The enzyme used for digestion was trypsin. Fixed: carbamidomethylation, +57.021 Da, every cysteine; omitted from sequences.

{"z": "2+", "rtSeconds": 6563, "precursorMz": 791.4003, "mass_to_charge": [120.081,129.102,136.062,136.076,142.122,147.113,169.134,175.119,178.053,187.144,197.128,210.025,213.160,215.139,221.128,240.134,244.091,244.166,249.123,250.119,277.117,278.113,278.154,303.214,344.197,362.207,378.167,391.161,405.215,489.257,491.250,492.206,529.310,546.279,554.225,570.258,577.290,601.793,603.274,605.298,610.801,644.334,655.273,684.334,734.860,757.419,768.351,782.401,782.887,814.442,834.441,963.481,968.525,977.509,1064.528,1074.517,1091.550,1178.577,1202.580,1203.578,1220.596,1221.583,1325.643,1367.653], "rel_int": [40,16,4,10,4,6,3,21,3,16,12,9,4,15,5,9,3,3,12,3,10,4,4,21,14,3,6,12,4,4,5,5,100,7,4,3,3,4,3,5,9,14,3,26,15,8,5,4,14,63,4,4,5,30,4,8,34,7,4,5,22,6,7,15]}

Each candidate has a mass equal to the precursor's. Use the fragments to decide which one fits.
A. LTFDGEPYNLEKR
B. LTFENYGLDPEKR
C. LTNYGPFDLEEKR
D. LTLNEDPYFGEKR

LTFENYGLDPEKR, option B. Series b and y, matched ions: 9 for A, 20 for B, 6 for C and 6 for D.

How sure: 99%
Assigned peaks: {"y4": 529.310, "y7": 814.442, "Imm-F": 120.081, "y9": 1091.550, "y8": 977.509, "y11++": 684.334, "y10": 1220.596, "y2": 303.214, "y1": 175.119, "a2": 187.144, "y12++": 734.860, "y11": 1367.653, "b2": 215.139, "y5": 644.334, "b3-H2O": 344.197, "precursor-NH3++": 782.887, "b2-H2O": 197.128, "int. FEN": 391.161, "int. TF": 249.123, "int. FE": 277.117, "Imm-Y": 136.076, "y10++": 610.801, "y6": 757.419, "y9-NH3": 1074.517, "y9++": 546.279, "int. TFE": 378.167, "y10-NH3": 1203.578, "b4": 491.250, "b6": 768.351, "b5": 605.298, "int. TFEN": 492.206, "int. TF-CO": 221.128, "y8++": 489.257, "y10-H2O++": 601.793, "y10-H2O": 1202.580, "int. NY": 278.113, "int. FENY": 554.225, "precursor-H2O++": 782.401, "int. NY-CO": 250.119, "b3": 362.207, "int. EN": 244.091}